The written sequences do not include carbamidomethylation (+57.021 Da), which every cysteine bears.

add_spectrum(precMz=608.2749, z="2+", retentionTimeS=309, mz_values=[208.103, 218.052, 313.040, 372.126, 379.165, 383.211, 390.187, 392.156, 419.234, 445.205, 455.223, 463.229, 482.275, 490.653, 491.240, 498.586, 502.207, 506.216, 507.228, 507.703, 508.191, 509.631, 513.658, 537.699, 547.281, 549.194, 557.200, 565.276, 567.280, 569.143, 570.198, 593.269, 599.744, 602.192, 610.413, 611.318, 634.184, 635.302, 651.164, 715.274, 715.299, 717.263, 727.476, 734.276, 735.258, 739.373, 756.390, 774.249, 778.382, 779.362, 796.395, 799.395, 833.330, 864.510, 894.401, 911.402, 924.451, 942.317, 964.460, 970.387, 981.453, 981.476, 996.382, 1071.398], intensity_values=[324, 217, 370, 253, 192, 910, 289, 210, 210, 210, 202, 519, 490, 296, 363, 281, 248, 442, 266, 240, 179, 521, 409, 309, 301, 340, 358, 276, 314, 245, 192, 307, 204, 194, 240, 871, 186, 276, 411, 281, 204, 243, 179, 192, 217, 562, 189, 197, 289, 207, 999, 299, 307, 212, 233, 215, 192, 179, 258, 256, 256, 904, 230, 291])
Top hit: SM[Oxidation]GQGQEVHAR 99%
Molecular formula: C47H78N18O18S; Calculated monoisotopic mass: 1214.5462 Da; Precursor mass error: -9.0 ppm; Explained intensity: 35%; Bonds covered: 8 of 10; Cleavage: one end was not made by the enzyme
Annotation: 383.21 -> y3, 482.28 -> y4, 611.32 -> y5, 739.37 -> y6, 796.40 -> y7, 924.45 -> y8, 981.48 -> y9, 491.24 -> y9²⁺, 734.28 -> b7, 833.33 -> b8, 970.39 -> b9, 778.38 -> y7-H2O, 779.36 -> y7-NH3, 390.19 -> y7-NH3²⁺, 964.46 -> y9-NH3

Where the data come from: Digestion was done with trypsin. Which instrument? timsTOF Pro.